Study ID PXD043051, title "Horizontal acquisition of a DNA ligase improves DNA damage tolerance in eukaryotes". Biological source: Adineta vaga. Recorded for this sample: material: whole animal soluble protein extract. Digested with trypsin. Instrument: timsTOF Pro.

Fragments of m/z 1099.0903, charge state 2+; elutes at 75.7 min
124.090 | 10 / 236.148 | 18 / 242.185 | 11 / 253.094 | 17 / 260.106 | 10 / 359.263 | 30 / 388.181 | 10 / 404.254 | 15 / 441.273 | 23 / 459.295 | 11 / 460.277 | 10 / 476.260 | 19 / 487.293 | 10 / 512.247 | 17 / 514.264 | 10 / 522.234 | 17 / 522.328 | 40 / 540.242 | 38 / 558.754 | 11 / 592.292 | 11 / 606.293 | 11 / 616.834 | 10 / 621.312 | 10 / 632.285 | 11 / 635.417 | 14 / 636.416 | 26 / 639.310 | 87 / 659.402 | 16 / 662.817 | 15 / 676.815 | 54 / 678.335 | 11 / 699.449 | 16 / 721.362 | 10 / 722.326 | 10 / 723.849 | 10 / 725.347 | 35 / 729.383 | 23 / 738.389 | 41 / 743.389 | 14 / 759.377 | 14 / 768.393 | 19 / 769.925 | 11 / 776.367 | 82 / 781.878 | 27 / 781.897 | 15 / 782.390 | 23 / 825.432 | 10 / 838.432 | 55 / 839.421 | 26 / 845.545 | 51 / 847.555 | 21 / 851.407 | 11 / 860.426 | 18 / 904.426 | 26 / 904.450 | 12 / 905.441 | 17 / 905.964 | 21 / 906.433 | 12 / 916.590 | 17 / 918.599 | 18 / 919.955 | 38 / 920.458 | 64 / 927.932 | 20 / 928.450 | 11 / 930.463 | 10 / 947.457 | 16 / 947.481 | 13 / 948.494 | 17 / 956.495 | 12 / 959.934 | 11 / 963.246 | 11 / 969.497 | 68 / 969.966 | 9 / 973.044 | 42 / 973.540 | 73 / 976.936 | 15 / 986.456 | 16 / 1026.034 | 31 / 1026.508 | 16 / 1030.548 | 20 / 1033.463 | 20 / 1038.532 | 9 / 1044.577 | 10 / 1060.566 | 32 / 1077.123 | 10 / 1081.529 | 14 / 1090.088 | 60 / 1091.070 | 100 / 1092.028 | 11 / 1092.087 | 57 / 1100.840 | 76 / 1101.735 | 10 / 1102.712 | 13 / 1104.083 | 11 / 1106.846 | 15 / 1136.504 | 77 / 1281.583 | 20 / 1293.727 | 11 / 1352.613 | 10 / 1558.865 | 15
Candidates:
1. HDSSIVHQETFAPILYVLK: 0.99
Theoretical neutral mass: 2196.1579 Da; Mass error: +3.7 ppm; Share of listed intensity explained: 48%; Backbone bonds with an ion: 15 of 18; Stretches of unproven order: S3-I5, T10-F11
Interpreted peaks:
y3 359.263
y4 522.328
y5 635.417
y7 845.545
y8 916.590
y11 1293.727
y13 1558.865
y17++ 973.044
y18++ 1030.548
b2 253.094
b5 540.242
b6 639.310
b7 776.367
b8 904.426
b9 1033.463
b11 1281.583
b12 1352.613
b12++ 676.815
b13++ 725.347
b14++ 781.878
b15++ 838.432
b16++ 919.955
b17++ 969.497
b18++ 1026.034
y2-H2O 242.185
b5-H2O 522.234
b10-H2O++ 558.754
b11-H2O++ 632.285
a5 512.247
precursor-H2O++ 1090.088
internal PILY 487.293
internal PILYVL 699.449
b16++ isotope 920.458
y17++ isotope 973.540
Probable second peptide in the scan: ILDVSNSFALPFDEEDKEK, charge 2, m/z 1098.54; its peaks: b4 441.273, b7 729.383, b9 947.481, b10 1060.566, y9 1136.504